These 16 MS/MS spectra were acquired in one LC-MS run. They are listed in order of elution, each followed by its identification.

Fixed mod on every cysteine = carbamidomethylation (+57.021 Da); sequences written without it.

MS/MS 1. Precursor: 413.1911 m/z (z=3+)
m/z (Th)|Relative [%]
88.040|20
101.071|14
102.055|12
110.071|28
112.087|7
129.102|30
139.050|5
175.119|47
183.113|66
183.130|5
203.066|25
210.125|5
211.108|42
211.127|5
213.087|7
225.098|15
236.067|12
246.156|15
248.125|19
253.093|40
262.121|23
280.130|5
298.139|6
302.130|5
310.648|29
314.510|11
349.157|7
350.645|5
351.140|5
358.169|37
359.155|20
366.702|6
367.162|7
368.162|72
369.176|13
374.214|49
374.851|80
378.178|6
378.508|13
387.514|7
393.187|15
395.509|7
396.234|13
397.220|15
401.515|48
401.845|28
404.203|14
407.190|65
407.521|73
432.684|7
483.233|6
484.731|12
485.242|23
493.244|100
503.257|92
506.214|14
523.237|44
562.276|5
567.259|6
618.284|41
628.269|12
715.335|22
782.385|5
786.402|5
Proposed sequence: DHRNPDEQAR (confidence 90%)
Ion assignments: 175.119 [y1]; 246.156 [y2]; 374.214 [y3]; 503.257 [y4]; 618.284 [y5]; 715.335 [y6]; 358.169 [y6^2]; 493.244 [y8^2]; 374.851 [y9^3]; 253.093 [b2]; 523.237 [b4]; 262.121 [b4^2]; 310.648 [b5^2]; 368.162 [b6^2]; 432.684 [b7^2]; 485.242 [y4-18]; 484.731 [y8-17^2]; 506.214 [b4-17]; 359.155 [b6-18^2]; 88.040 [a1]; 225.098 [a2]; 407.190 [parent-18^3]; 407.521 [parent-17^3]; 213.087 [internal PD]; 483.233 [internal RNPD]; 101.071 [imm. Q]; 102.055 [imm. E]; 110.071 [imm. H]; 112.087 [imm. R-17]

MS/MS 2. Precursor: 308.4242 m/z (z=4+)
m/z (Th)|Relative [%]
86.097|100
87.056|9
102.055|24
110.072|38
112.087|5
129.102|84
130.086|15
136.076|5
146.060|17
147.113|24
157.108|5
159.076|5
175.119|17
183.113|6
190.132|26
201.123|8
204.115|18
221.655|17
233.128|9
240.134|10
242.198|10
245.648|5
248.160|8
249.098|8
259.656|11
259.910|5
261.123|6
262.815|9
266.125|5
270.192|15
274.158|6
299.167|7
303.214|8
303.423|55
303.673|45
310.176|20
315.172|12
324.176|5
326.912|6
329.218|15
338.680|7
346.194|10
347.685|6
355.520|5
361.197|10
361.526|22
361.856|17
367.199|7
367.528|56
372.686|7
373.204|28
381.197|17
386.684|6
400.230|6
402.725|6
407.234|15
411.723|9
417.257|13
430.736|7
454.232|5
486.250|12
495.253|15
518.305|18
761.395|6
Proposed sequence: IKEVNETNKR (confidence 99%)
Ion assignments: 175.119 [y1]; 303.214 [y2]; 417.257 [y3]; 518.305 [y4]; 259.656 [y4^2]; 324.176 [y5^2]; 761.395 [y6]; 381.197 [y6^2]; 430.736 [y7^2]; 495.253 [y8^2]; 373.204 [y9^3]; 157.108 [y1-18]; 400.230 [y3-17]; 315.172 [y5-18^2]; 372.686 [y6-17^2]; 486.250 [y8-18^2]; 86.097 [imm. L/I]; 87.056 [imm. N]; 102.055 [imm. E]; 112.087 [imm. R-17]

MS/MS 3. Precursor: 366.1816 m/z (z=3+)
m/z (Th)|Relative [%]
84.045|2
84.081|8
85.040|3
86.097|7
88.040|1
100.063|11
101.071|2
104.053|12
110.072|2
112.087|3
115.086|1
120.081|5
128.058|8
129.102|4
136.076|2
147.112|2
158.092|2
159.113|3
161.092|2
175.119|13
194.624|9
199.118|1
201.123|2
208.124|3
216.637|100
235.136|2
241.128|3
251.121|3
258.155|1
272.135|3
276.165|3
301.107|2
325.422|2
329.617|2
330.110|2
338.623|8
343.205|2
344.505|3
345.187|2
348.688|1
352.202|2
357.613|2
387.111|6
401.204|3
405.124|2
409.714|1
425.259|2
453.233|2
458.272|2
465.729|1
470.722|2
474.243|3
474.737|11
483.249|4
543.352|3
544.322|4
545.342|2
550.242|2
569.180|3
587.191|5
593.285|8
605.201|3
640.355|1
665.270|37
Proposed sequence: MFDRDTRR (confidence 99%)
Ion assignments: 175.119 [y1]; 216.637 [y3^2]; 352.202 [y5^2]; 235.136 [y5^3]; 409.714 [y6^2]; 483.249 [y7^2]; 550.242 [b4]; 665.270 [b5]; 158.092 [y1-17]; 208.124 [y3-17^2]; 401.204 [y6-17^2]; 474.243 [y7-18^2]; 474.737 [y7-17^2]; 251.121 [a2]; 258.155 [internal TR]; 272.135 [internal DR]; 88.040 [imm. D]; 104.053 [imm. M]; 112.087 [imm. R-17]; 120.081 [imm. F]

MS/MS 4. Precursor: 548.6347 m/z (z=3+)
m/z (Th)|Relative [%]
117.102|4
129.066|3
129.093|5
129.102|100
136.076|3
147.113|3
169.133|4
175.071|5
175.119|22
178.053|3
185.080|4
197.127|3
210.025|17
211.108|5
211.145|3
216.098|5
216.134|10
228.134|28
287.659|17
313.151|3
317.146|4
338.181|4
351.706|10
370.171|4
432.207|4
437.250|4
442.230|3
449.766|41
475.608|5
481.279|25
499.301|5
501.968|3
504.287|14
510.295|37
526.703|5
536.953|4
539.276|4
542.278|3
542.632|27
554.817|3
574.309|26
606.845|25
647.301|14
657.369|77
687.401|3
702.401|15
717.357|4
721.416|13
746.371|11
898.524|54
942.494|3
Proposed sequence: DSKTSQVPVKHVYR (confidence 99%)
Ion assignments: 175.119 [y1]; 338.181 [y2]; 437.250 [y3]; 574.309 [y4]; 287.659 [y4^2]; 702.401 [y5]; 351.706 [y5^2]; 898.524 [y7]; 449.766 [y7^2]; 499.301 [y8^2]; 606.845 [y10^2]; 657.369 [y11^2]; 721.416 [y12^2]; 481.279 [y12^3]; 432.207 [b4]; 647.301 [b6]; 746.371 [b7]; 942.494 [b9]; 554.817 [y9-17^2]; 313.151 [b3-18]; 175.071 [a2]; 542.632 [parent-18^3]; 169.133 [internal VP-28]; 197.127 [internal VP]; 216.098 [internal SQ]; 216.134 [internal SK]; 228.134 [internal QV]; 317.146 [internal TSQ]; 136.076 [imm. Y]

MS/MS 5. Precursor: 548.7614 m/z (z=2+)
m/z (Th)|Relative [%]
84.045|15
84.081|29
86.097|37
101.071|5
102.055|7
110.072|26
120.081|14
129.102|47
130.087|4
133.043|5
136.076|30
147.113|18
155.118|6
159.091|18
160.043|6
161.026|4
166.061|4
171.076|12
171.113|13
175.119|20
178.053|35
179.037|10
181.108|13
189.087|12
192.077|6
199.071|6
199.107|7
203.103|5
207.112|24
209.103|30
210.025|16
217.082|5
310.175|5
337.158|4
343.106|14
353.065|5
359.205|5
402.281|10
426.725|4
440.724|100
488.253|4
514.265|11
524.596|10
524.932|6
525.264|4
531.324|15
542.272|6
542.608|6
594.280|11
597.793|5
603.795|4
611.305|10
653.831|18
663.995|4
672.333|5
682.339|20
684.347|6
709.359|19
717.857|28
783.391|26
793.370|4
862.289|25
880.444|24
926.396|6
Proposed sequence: ESPTADSVYK (confidence 99%)
Ion assignments: 147.113 [y1]; 310.175 [y2]; 611.305 [y5]; 682.339 [y6]; 783.391 [y7]; 880.444 [y8]; 440.724 [y8^2]; 217.082 [b2]; 129.102 [y1-18]; 130.087 [y1-17]; 594.280 [y5-17]; 199.071 [b2-18]; 102.055 [a1]; 189.087 [a2]; 84.045 [imm. E-18]; 84.081 [imm. K-17]; 136.076 [imm. Y]

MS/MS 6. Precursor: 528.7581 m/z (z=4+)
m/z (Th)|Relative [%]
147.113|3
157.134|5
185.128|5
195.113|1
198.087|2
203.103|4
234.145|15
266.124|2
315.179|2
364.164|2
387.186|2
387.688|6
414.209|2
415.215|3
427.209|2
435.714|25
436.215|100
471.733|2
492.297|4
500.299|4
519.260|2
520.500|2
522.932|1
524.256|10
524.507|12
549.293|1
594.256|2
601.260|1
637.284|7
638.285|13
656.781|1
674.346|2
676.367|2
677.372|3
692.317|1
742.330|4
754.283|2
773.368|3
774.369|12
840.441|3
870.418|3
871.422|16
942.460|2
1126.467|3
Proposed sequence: HQIIHTGAKPFQCTECGK (confidence 90%)
Ion assignments: 147.113 [y1]; 364.164 [y3]; 594.256 [y5]; 754.283 [y6]; 1126.467 [y9]; 742.330 [y13^2]; 266.124 [b2]; 492.297 [b4]; 315.179 [b5^2]; 840.441 [b8-18]; 524.256 [parent-18^4]; 524.507 [parent-17^4]

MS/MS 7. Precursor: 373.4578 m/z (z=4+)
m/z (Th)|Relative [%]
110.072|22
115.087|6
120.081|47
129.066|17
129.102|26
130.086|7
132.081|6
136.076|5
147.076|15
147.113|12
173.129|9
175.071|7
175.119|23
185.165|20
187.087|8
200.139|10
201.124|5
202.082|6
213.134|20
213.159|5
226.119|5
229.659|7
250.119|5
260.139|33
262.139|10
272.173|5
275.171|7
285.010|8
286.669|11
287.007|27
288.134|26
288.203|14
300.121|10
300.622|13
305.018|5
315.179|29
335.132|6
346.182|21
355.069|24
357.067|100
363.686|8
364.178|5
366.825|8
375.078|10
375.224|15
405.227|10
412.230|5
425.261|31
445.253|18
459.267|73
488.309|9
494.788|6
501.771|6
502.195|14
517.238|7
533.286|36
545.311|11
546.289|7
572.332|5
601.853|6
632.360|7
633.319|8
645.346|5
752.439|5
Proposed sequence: SSNLTVHQVIHAGK (confidence 90%)
Ion assignments: 147.113 [y1]; 275.171 [y3]; 412.230 [y4]; 752.439 [y7]; 445.253 [y8^2]; 494.788 [y9^2]; 545.311 [y10^2]; 601.853 [y11^2]; 175.071 [b2]; 129.102 [y1-18]; 130.086 [y1-17]; 147.076 [a2]; 110.072 [imm. H]

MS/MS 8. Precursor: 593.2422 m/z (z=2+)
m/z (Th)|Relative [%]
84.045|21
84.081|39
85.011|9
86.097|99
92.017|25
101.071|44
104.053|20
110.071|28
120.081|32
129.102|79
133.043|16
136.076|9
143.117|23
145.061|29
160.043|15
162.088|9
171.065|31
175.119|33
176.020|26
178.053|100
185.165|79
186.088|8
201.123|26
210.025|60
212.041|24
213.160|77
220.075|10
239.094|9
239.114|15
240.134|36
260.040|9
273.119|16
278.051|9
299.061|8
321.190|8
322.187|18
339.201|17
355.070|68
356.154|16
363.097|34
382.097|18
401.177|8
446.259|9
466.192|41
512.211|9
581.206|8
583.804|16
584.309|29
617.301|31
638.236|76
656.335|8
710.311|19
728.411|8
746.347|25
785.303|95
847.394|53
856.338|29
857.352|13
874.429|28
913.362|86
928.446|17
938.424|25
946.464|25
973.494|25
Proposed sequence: CSDLEGSDFR (confidence 90%)
Ion assignments: 175.119 [y1]; 322.187 [y2]; 710.311 [y6]; 938.424 [y8]; 363.097 [b3]; 133.043 [a1]; 220.075 [a2]; 84.045 [imm. E-18]; 86.097 [imm. L/I]; 120.081 [imm. F]

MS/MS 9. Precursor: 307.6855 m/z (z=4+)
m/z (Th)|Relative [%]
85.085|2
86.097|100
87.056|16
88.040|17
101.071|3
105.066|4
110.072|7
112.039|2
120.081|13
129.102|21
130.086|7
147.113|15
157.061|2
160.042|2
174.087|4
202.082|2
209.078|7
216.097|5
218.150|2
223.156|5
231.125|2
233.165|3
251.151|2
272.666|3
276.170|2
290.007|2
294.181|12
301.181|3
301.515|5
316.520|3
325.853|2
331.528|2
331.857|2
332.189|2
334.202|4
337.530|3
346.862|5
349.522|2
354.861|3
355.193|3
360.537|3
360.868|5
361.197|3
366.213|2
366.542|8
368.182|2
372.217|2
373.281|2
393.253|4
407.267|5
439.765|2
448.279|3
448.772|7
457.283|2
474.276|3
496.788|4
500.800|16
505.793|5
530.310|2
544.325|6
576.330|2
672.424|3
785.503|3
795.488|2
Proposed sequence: INSQLKHIFK (confidence 99%)
Ion assignments: 147.113 [y1]; 294.181 [y2]; 407.267 [y3]; 544.325 [y4]; 272.666 [y4^2]; 672.424 [y5]; 785.503 [y6]; 393.253 [y6^2]; 457.283 [y7^2]; 500.800 [y8^2]; 334.202 [y8^3]; 372.217 [y9^3]; 129.102 [y1-18]; 130.086 [y1-17]; 276.170 [y2-18]; 448.772 [y7-17^2]; 174.087 [internal NS-28]; 202.082 [internal NS]; 216.097 [internal SQ]; 223.156 [internal HI-28]; 251.151 [internal HI]; 86.097 [imm. L/I]; 87.056 [imm. N]; 101.071 [imm. Q]; 110.072 [imm. H]; 120.081 [imm. F]

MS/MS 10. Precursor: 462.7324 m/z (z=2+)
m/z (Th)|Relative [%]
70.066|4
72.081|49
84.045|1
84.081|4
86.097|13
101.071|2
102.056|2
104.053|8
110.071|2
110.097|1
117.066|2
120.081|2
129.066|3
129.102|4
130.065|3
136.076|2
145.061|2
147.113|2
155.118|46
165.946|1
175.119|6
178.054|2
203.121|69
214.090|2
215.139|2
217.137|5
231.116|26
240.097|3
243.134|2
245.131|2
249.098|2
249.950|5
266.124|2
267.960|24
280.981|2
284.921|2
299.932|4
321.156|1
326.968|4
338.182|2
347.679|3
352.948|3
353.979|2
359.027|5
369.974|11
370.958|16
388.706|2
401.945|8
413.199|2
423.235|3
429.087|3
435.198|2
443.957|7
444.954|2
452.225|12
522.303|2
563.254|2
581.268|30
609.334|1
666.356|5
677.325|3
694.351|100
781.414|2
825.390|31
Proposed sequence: VMLENYR (confidence 99%)
Ion assignments: 175.119 [y1]; 338.182 [y2]; 452.225 [y3]; 581.268 [y4]; 694.351 [y5]; 347.679 [y5^2]; 825.390 [y6]; 413.199 [y6^2]; 231.116 [b2]; 321.156 [y2-17]; 435.198 [y3-17]; 563.254 [y4-18]; 677.325 [y5-17]; 203.121 [a2]; 215.139 [internal LE-28]; 217.137 [internal ML-28]; 243.134 [internal LE]; 245.131 [internal ML]; 72.081 [imm. V]; 84.045 [imm. E-18]; 86.097 [imm. L/I]; 102.056 [imm. E]; 104.053 [imm. M]; 136.076 [imm. Y]

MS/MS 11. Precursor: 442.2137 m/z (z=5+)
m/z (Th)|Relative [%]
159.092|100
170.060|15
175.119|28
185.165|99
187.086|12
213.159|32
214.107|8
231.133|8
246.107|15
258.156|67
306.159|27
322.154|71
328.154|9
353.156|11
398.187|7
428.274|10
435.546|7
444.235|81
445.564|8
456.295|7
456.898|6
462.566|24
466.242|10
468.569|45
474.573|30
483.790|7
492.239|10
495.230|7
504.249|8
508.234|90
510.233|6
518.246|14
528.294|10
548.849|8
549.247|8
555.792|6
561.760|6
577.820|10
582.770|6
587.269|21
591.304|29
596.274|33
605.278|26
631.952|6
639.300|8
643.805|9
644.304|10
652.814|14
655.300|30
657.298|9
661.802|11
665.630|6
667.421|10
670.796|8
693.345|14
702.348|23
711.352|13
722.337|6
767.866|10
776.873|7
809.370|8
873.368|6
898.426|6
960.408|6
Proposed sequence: VLTNHIHTGHHSSMFWM[Oxidation]R (confidence 95%)
Ion assignments: 175.119 [y1]; 322.154 [y2]; 508.234 [y3]; 655.300 [y4]; 328.154 [y4^2]; 873.368 [y6]; 960.408 [y7]; 631.952 [y15^3]; 665.630 [y16^3]; 213.159 [b2]; 555.792 [b10^2]; 445.564 [b12^3]; 711.352 [b13^2]; 474.573 [b13^3]; 776.873 [b14^2]; 518.246 [b14^3]; 258.156 [y2-64]; 444.235 [y3-64]; 246.107 [y3-17^2]; 591.304 [y4-64]; 809.370 [y6-64]; 702.348 [b13-18^2]; 767.866 [b14-18^2]; 185.165 [a2]; 353.156 [internal TNH]; 466.242 [internal LTNH]; 159.092 [imm. W]

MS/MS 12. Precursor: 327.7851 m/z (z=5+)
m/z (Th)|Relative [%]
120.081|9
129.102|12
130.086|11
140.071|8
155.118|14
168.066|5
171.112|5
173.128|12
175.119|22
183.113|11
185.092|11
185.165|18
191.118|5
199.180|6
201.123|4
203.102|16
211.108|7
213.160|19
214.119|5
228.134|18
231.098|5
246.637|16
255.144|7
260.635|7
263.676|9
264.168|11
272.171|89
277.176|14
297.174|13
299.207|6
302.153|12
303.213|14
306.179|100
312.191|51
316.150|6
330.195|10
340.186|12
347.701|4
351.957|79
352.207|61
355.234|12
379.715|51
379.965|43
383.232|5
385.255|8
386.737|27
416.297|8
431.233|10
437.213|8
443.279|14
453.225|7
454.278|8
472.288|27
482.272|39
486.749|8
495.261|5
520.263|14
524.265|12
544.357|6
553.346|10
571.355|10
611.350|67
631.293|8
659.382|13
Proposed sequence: TEPREHLLDQLKR (confidence 90%)
Ion assignments: 175.119 [y1]; 303.213 [y2]; 416.297 [y3]; 544.357 [y4]; 659.382 [y5]; 330.195 [y5^2]; 386.737 [y6^2]; 443.279 [y7^2]; 231.098 [b2]; 264.168 [y4-17^2]; 203.102 [a2]

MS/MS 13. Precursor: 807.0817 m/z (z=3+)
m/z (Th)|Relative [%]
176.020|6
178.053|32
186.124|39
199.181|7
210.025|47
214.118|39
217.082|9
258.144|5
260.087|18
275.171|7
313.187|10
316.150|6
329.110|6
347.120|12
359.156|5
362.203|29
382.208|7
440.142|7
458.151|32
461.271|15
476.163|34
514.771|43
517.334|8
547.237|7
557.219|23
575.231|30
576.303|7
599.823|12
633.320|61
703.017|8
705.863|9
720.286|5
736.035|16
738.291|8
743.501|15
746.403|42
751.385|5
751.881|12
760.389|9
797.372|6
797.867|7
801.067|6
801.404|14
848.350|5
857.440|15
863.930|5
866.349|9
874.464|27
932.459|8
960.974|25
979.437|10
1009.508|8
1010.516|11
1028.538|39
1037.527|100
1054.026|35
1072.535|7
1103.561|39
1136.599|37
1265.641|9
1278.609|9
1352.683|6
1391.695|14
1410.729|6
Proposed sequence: NVVSVGHQSTPDGLPQLEREEK (confidence 99%)
Ion assignments: 1028.538 [y8]; 514.771 [y8^2]; 599.823 [y10^2]; 1410.729 [y12]; 705.863 [y12^2]; 863.930 [y15^2]; 932.459 [y16^2]; 960.974 [y17^2]; 1010.516 [y18^2]; 1054.026 [y19^2]; 703.017 [y19^3]; 1103.561 [y20^2]; 214.118 [b2]; 313.187 [b3]; 1009.508 [b10]; 1278.609 [b13]; 1391.695 [b14]; 1072.535 [b20^2]; 258.144 [y2-18]; 382.208 [b4-18]; 186.124 [a2]; 801.067 [parent-18^3]; 801.404 [parent-17^3]

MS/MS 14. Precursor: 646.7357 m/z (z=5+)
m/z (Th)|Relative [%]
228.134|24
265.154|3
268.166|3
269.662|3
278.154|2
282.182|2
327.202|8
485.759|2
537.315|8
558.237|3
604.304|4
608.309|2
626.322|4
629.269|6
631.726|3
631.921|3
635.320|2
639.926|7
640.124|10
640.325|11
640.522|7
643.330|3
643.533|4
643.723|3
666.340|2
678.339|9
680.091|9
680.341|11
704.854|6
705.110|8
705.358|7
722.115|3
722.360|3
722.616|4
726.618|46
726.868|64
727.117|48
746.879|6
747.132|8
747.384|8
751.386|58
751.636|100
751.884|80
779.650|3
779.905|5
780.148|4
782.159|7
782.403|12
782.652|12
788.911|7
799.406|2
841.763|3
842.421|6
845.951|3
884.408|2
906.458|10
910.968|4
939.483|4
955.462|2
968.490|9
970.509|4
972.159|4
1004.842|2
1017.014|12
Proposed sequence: NLVSVGHQSFKPDMISQLEREEKLWMK (confidence 90%)
Ion assignments: 278.154 [y2]; 788.911 [y12^2]; 910.968 [y14^2]; 968.490 [y15^2]; 1017.014 [y16^2]; 678.339 [y16^3]; 841.763 [y20^3]; 906.458 [y22^3]; 939.483 [y23^3]; 228.134 [b2]; 327.202 [b3]; 705.358 [b13^2]; 799.406 [b21^3]; 842.421 [b22^3]; 779.905 [y12-18^2]; 643.330 [parent-17^5]; 643.533 [parent-17^5+i]

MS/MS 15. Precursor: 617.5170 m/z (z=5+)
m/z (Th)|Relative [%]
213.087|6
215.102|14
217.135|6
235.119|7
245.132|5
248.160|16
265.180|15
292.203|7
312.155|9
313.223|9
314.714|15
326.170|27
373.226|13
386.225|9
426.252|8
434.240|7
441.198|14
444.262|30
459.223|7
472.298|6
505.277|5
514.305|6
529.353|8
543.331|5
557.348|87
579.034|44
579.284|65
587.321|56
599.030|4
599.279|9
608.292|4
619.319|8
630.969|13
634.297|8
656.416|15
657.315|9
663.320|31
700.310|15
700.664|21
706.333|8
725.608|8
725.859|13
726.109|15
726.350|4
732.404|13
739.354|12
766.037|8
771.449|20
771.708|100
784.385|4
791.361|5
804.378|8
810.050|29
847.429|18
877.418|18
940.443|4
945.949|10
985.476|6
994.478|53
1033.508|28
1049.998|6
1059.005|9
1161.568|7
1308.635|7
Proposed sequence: ALKMIVDPVEPHGEMKFQWDLNAWTK (confidence 99%)
Ion assignments: 248.160 [y2]; 434.240 [y3]; 505.277 [y4]; 619.319 [y5]; 732.404 [y6]; 847.429 [y7]; 1033.508 [y8]; 1161.568 [y9]; 1308.635 [y10]; 784.385 [y12^2]; 877.418 [y14^2]; 945.949 [y15^2]; 630.969 [y15^3]; 994.478 [y16^2]; 663.320 [y16^3]; 1059.005 [y17^2]; 706.333 [y17^3]; 739.354 [y18^3]; 771.708 [y19^3]; 810.050 [y20^3]; 313.223 [b3]; 444.262 [b4]; 557.348 [b5]; 656.416 [b6]; 771.449 [b7]; 386.225 [b7^2]; 985.476 [y16-18^2]; 1049.998 [y17-18^2]; 426.252 [b4-18]; 529.353 [a5]; 213.087 [internal DP]; 215.102 [internal VD]; 217.135 [internal MI-28]; 235.119 [internal PH]; 245.132 [internal MI]; 312.155 [internal VDP]; 326.170 [internal PVE]; 373.226 [internal LKM]; 441.198 [internal DPVE]; 459.223 [internal MIVD]; 472.298 [internal KMIV]

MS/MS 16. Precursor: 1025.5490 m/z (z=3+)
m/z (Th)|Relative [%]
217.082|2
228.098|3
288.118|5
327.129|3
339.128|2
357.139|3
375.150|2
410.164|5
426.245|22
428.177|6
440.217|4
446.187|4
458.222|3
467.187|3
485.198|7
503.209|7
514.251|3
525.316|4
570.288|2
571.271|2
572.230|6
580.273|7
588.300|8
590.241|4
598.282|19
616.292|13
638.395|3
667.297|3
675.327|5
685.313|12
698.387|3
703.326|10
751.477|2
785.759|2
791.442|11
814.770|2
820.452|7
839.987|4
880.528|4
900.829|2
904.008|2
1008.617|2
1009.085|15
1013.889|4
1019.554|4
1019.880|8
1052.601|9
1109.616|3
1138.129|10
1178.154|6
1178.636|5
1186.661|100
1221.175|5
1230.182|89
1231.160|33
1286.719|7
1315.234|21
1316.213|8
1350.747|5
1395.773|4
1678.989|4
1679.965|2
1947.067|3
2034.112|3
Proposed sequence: GTSEAGISPGNSPLQGLINCLKEILVPGPR (confidence 99%)
Ion assignments: 426.245 [y4]; 525.316 [y5]; 638.395 [y6]; 751.477 [y7]; 880.528 [y8]; 1008.617 [y9]; 1395.773 [y12]; 698.387 [y12^2]; 839.987 [y15^2]; 904.008 [y16^2]; 1009.085 [y18^2]; 1052.601 [y19^2]; 1109.616 [y20^2]; 1138.129 [y21^2]; 1186.661 [y22^2]; 1230.182 [y23^2]; 1286.719 [y24^2]; 1315.234 [y25^2]; 1350.747 [y26^2]; 375.150 [b4]; 446.187 [b5]; 503.209 [b6]; 616.292 [b7]; 703.326 [b8]; 1178.154 [y22-17^2]; 1221.175 [y23-18^2]; 228.098 [b3-18]; 357.139 [b4-18]; 428.177 [b5-18]; 485.198 [b6-18]; 598.282 [b7-18]; 685.313 [b8-18]; 588.300 [a7]; 675.327 [a8]; 1019.554 [parent-18^3]; 1019.880 [parent-17^3]; 217.082 [internal SE]; 288.118 [internal SEA]

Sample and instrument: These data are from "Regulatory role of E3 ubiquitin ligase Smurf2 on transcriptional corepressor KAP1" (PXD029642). The sample derives from Homo sapiens. Proteins were digested with trypsin. These are HCD spectra acquired on Q Exactive.